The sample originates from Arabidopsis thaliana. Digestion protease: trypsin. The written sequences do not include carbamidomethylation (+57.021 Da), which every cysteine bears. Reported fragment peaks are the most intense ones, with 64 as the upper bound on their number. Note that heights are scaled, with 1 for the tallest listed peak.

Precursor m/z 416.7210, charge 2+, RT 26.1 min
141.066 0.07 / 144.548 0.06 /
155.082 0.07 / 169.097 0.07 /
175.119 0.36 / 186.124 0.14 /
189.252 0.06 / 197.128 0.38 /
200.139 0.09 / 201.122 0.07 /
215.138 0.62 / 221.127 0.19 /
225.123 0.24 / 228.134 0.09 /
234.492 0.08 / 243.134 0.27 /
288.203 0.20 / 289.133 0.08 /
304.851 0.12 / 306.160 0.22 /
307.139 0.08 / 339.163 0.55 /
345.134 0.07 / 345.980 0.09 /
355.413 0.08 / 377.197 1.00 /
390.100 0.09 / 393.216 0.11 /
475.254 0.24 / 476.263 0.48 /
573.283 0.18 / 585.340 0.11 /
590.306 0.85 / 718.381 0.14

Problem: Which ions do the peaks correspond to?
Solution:
y1+ +R: 175.12
y2+ +M: 306.16
y3+ +A: 377.20
y4+ +V: 476.26
y5+ +N: 590.31
b2+ +EL: 243.13
y2-NH3+: 289.13
y5-NH3+: 573.28
b2-H2O+: 225.12
b3-H2O+: 339.16
a2+: 215.14
int. LN-CO: 200.14
int. LN: 228.13

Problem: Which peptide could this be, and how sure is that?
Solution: ELNVAMR (prob. 0.99)

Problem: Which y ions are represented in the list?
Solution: y1, y2, y3, y4 and y5.

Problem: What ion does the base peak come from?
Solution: The peak at m/z 377.197 comes from y3+, that is, the last 3 residues (AMR), charge 1+.

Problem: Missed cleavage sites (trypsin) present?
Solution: There are none.